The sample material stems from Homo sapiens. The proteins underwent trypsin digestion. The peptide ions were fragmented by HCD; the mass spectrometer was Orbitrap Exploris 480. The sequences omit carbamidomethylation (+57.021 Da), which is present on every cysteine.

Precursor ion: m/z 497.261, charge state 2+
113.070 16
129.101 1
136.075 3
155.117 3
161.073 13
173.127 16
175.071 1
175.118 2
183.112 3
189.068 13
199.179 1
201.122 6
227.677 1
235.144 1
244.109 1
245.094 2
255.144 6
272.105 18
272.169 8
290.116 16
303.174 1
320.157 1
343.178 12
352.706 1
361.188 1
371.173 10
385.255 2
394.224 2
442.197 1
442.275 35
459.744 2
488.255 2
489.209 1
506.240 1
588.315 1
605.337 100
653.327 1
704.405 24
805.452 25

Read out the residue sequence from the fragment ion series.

Precursor neutral mass is 992.507 Da (m/z 497.261, charge state 2+).

y series | from C-terminus | start H2O + H+ (19.018):
y1 175.118: +156.100 = R
y2 272.169: +97.051 = P
y3 385.255: +113.086 = L/I
y4 442.275: +57.020 = G
y5 605.337: +163.062 = Y
y6 704.405: +99.068 = V
y7 805.452: +101.047 = T
From the final y ion to the full peptide (MH+): 188.06 = a gap, perhaps G + M, or S + T

b-ion ladder, read starting at the N-terminus, from a single proton (1.007):
b2 189.068: +188.061 = a gap, perhaps G + M, or S + T
b3 290.116: +101.048 = T

Reading, N- to C-terminus: {188.061}TVYGLPR (unresolved stretches are given as masses). Read L as L or I.

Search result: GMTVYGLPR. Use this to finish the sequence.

GM accounts for the 188.061 gap (calc. 188.062).
Whole peptide: calculated 992.511 Da, measured 992.507.

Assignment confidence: confident, 99%
Assigned peaks: y(5) = 605.337, y(4) = 442.275, y(7) = 805.452, y(6) = 704.405, b(3)-18 = 272.105, internal-TV-28 = 173.127, b(3) = 290.116, b(2) = 189.068, a(2) = 161.073, b(4)-18 = 371.173, y(2) = 272.169, internal-TV = 201.122, y(2)-17 = 255.144, internal-TV-18 = 183.112, imm Y = 136.075, prec-18^2 = 488.255, y(3) = 385.255, y(7)-18^2 = 394.224, y(1) = 175.118, y(8)-18^2 = 459.744, y(5)^2 = 303.174, internal-VYG = 320.157, y(6)^2 = 352.706, y(5)-17 = 588.315